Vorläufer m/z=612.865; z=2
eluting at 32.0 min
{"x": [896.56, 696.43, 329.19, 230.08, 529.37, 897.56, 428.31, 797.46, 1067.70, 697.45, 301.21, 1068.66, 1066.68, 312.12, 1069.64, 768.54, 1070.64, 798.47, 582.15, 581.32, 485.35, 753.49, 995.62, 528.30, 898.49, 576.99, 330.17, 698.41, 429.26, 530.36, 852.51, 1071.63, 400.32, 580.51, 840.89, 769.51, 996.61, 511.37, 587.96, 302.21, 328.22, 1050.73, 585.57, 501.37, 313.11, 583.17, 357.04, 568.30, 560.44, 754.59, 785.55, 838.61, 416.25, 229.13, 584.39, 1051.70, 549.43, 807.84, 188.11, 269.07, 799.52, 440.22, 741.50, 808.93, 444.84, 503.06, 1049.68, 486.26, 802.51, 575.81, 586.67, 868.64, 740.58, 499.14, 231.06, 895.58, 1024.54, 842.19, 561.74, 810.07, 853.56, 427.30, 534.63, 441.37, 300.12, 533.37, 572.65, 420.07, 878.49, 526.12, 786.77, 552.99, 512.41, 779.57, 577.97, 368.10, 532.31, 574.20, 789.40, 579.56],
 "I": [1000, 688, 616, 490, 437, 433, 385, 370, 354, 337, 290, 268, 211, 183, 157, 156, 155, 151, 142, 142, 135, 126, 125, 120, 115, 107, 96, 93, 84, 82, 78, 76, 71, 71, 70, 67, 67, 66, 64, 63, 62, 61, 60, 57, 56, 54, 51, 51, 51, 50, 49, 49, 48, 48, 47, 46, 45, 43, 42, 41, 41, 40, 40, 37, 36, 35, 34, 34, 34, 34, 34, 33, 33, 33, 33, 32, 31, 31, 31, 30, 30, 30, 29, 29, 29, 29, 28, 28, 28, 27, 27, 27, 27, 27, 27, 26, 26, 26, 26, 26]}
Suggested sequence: (+229.16)-VVTPAAQPGR
Confidence in the match: firm, 99%
PTMs: a TMT 6/10/11-plex tag on the N-terminus
Backbone bonds with an ion: 6 of 9
Source protein: serine C-palmitoyltransferase (PECAL_2P16090, A0A8J2SDQ8)
Position in protein: 124-133
Observed mass: 1223.715 Da
Residues the ladder does not order: V1-V2, P4-A5, P8-G9
Ion assignments: 301.21 (a1) | 312.12 (y3-NH3) | 329.19 (y3) | 400.32 (a2) | 428.31 (b2) | 429.26 (b2 iso1) | 501.37 (a3) | 528.30 (y5) | 529.37 (b3) | 530.36 (b3 iso1) | 581.32 (y6-H2O) | 696.43 (y7) | 768.54 (b6) | 769.51 (b6 iso1) | 797.46 (y8) | 798.47 (y8 iso1) | 896.56 (y9 or b7) | 1050.73 (b9) | 1051.70 (b9 iso1)

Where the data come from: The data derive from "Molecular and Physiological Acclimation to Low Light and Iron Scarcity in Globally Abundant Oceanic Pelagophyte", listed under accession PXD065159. The sample under study is from Pelagomonas calceolata. The study examines how the marine pelagophyte Pelagomonas calceolata acclimates to combined iron and light limitation. Cultures grown at high or low light and iron replete, deplete, or iron-resupplied were sampled at day and night for TMT-labelled proteomics, pooled into five TMT 10-plex sets with internal reference channels and fractionated by high-pH chromatography. Conditions of this sample: strain: CCMP1756; material: cells; medium: Aquil synthetic seawater; mixed conditions: iron replete, deplete and resupply at high and low light, day and night, plus pooled reference; fraction: 9. Cleaved with trypsin. Recorded with CID fragmentation (instrument: LTQ Orbitrap Velos). Fragment m/z values are accurate only to about 0.5.